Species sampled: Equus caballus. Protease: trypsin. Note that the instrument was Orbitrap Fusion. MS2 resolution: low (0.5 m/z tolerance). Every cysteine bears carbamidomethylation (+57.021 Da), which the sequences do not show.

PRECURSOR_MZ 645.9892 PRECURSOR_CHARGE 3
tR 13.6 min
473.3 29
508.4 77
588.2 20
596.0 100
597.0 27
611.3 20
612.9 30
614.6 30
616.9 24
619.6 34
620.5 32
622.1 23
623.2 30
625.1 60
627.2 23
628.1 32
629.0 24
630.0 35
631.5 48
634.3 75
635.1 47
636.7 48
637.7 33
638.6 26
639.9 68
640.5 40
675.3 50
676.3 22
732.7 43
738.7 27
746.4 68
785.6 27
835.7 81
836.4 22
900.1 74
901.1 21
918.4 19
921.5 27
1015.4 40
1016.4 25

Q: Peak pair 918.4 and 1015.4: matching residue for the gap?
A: The step is 97.0; proline (P) has residue mass 97.1 and matches it.

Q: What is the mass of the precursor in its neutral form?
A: 1934.946 Da, which is the difference m/z − 1.00728 multiplied by 3.

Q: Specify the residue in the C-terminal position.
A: Arginine, written R.

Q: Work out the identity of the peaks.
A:
* 473.3 = y(4)
* 508.4 = y(10) 2+
* 588.2 = y(5)
* 596.0 = b(11) 2+
* 630.0 = y(12) 2+
* 631.5 = b(12) 2+
* 675.3 = y(6)
* 676.3 = y(6) isotope
* 732.7 = b(14) 2+
* 746.4 = y(7)
* 835.7 = y(16) 2+
* 900.1 = y(17) 2+
* 918.4 = y(9)
* 921.5 = b(8)
* 1015.4 = y(10)
* 1016.4 = y(10) isotope

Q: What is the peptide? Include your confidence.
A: HEVLKAENPGDASDLQGR, very strong, 99%

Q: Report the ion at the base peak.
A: m/z 596.0 is labelled b(11) 2+, which refers to the first 11 residues (HEVLKAENPGD), charge 2+.

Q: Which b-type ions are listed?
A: b8, b11, b12 and b14.

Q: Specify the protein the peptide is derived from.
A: Periplakin (PPL, F7DK11), residues 488 to 505.